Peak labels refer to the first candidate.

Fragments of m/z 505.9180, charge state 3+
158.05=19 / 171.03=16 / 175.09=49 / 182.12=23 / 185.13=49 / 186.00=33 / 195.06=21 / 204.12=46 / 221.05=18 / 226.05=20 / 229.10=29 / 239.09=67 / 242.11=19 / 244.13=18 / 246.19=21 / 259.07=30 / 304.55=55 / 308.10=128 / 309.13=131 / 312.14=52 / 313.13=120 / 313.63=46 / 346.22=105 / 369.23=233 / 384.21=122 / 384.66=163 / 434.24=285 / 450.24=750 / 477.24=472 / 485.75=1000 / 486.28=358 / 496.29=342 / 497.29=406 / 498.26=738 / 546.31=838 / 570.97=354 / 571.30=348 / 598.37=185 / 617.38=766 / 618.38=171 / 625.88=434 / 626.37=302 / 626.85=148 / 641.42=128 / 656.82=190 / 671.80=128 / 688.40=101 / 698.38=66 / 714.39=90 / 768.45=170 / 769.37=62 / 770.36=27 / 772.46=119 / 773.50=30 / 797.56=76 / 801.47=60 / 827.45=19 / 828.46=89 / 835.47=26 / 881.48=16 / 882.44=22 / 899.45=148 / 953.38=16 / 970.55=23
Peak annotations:
- 204.12: y2
- 309.13: y7²⁺ or b3-H2O
- 346.22: y4
- 450.24: b8²⁺
- 485.75: b9²⁺
- 546.31: y6
- 617.38: y7
- 618.38: y7 isotope
- 656.82: b13²⁺
- 688.40: y8
- 714.39: b6
- 828.46: b7
- 882.44: b8-NH3
- 899.45: b8
- 970.55: b9
Suggested sequence: ARVEEENAAAEAAGK 99%
Mods: none
Elemental formula: C61H102N20O25
Calculated monoisotopic mass: 1514.7325 Da
Precursor error: -0.2 ppm
Explained intensity: 40%
Observed mass: 1514.732 Da
Order not shown by the fragments: A1-E6, A10-E11, G14-K15

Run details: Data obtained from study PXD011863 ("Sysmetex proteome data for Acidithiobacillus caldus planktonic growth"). Taxonomy: Acidithiobacillus caldus. Conditions of this sample: material: planktonic cells. Digestion: trypsin. Analysis was carried out on LTQ Orbitrap Elite. Fragment tolerance: 0.5 m/z.